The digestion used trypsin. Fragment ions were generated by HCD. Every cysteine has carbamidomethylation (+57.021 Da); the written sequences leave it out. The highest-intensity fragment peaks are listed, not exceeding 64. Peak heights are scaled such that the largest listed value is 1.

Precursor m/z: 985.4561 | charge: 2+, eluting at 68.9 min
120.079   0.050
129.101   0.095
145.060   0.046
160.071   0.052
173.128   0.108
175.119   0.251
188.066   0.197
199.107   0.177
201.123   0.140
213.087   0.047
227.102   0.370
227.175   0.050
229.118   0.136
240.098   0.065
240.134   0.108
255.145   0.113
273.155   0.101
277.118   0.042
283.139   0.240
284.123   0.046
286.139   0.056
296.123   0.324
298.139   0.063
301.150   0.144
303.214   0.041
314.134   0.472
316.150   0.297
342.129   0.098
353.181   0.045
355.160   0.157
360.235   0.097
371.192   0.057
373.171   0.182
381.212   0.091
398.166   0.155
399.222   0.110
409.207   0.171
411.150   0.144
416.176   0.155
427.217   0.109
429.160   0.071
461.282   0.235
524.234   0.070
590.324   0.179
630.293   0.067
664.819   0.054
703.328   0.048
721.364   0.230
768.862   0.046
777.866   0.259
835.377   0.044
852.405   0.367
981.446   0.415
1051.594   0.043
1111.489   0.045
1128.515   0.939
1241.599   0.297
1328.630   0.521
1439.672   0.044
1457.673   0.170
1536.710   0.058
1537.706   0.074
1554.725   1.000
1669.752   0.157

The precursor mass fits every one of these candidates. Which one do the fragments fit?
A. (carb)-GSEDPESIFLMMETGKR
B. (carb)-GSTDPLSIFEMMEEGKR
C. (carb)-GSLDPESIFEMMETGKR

Answer: C
Matched b and y ions by option: 8 for A, 4 for B and 20 for C.

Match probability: 0.99
Peak annotations: 175.12 is y1, 303.21 is y2, 360.24 is y3, 461.28 is y4, 590.32 is y5, 721.36 is y6, 852.41 is y7, 981.45 is y8, 1128.52 is y9, 1241.60 is y10, 1328.63 is y11, 664.82 is y11^2+, 1457.67 is y12, 1554.73 is y13, 777.87 is y13^2+, 1669.75 is y14, 835.38 is y14^2+, 188.07 is b2, 301.15 is b3, 416.18 is b4, 1111.49 is y9-NH3, 1439.67 is y12-H2O, 1536.71 is y13-H2O, 1537.71 is y13-NH3, 768.86 is y13-H2O^2+, 283.14 is b3-H2O, 398.17 is b4-H2O, 160.07 is a2, 273.16 is a3, 173.13 is internal SL-CO, 199.11 is internal PE-CO, 201.12 is internal SL, 213.09 is internal DP, 227.10 is internal PE, 229.12 is internal LD, 277.12 is internal FE, 296.12 is internal PES-H2O, 298.14 is internal SLD-H2O, 314.13 is internal PES, 316.15 is internal SLD, 342.13 is internal DPE, 427.22 is internal PESI, 429.16 is internal DPES, 703.33 is internal PESIFE, 120.08 is immonium F